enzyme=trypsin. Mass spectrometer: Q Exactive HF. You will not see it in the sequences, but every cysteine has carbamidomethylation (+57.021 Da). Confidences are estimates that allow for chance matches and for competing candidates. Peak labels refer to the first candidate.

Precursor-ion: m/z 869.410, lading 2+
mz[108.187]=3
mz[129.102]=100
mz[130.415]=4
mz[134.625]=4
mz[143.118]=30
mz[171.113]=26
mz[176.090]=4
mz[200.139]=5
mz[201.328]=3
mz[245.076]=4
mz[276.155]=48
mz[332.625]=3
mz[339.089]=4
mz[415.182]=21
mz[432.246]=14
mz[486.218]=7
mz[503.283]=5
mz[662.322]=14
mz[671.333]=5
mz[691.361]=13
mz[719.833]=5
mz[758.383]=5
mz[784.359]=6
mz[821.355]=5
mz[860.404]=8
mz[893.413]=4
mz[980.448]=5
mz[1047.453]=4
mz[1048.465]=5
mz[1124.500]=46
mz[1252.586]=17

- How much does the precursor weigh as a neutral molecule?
  From (m/z − 1.00728) × 2 we get 1736.805 Da.

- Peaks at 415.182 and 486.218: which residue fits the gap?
  A difference of 71.036 is observed; it matches alanine (A), residue mass 71.037.

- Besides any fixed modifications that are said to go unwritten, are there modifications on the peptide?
  No, nothing to report.

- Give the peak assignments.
  276.155: y2+; 432.246: y4+; 503.283: y5+; 691.361: y7+; 893.413: y9+; 980.448: y10+; 1124.500: y12+; 1252.586: y13+; 662.322: y14++; 719.833: y15++; 784.359: y16++; 171.113: b2+; 415.182: b4+; 486.218: b5+; 671.333: b7+; 1047.453: b11+; 143.118: a2+; 860.404: parent-H2O++; 200.139: int AK; 245.076: int ED; 1048.465: b11+ 13C

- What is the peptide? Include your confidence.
  AVEDAKGSSSDSTAGVKE, 99%

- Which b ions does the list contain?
  b2, b4, b5, b7 and b11.

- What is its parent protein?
  Actin-histidine N-methyltransferase (SETD3, Q86TU7), residues 577 to 594.

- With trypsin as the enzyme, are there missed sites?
  The count is 2, after K6 and K17.